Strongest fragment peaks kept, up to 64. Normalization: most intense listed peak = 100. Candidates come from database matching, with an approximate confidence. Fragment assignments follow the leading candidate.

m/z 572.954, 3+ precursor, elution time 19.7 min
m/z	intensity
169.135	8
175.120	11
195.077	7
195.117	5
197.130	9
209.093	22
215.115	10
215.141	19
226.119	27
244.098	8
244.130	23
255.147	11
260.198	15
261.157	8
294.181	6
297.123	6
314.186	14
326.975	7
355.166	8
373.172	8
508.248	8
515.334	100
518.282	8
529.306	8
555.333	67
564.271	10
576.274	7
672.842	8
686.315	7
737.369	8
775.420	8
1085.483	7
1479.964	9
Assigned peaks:
260.198: y2 +LK
518.282: y4 +EE
775.420: y6 +EK
672.842: y11 2+
737.369: y12 2+ +E
244.130: b2 +DK
373.172: b3 +E
686.315: b6 +GQQ
226.119: b2-H2O
355.166: b3-H2O
Best hit: DKEGQQQQEKEELK
Est. probability: 90%
Elemental formula: C70H117N21O29 | Theoretical neutral mass: 1715.8326 Da | Bond coverage: 6 of 13 | Protein match: La protein homolog (A0A8R1WIK7) | Position in protein: 230-243 | Taxon: Bombyx mori | Measured neutral mass: 1715.840 Da | Order not fixed by the main ion series: D1-K2, G4-Q6, E9-K10, L13-K14

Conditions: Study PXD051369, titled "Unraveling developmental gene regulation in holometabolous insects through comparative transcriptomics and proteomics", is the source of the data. Taxonomy: Bombyx mori. enzyme=trypsin. Fragmentation was carried out by HCD, with Orbitrap Exploris 480 as the instrument.